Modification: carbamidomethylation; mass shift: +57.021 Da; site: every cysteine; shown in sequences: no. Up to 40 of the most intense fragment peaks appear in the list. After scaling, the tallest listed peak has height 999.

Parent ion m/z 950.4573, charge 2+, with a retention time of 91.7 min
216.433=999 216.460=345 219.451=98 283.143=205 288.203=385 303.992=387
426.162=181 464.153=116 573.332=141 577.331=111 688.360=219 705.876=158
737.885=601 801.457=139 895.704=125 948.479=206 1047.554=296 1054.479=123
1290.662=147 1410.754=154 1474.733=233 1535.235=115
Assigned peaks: y14(2+) = 737.885 | y2 = 288.203 | y9 = 1047.554 | y14 = 1474.733 | y6 = 688.360 | y8 = 948.479 | a2 = 283.143 | b3 = 426.162 | y14-CH4SO(2+) = 705.876 | y14-CH4SO = 1410.754 | y12 = 1290.662 | y5 = 573.332 | y7 = 801.457
Putative peptide: FYDPSSGVVM(ox)LDGLDIR, high
Chemical formula: C84H130N20O28S
Calculated monoisotopic mass: 1898.9084 Da
Mass error: -4.4 ppm
Bonds covered: 8 of 16
From protein: Mitochondrial potassium channel ATP-binding subunit (abcb8, Q56A55)
Protein's organism: Danio rerio
Observed mass: 1898.900 Da

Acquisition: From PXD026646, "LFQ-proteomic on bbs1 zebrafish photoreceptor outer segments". Sample origin: Danio rerio. Conditions of this sample: material: photoreceptor outer segments (retina); genotype: bbs1 knockout; time: adult, 5 months; extract: sucrose gradient enriched outer segments. Cleavage enzyme: trypsin. Setup: Q Exactive HF, HCD.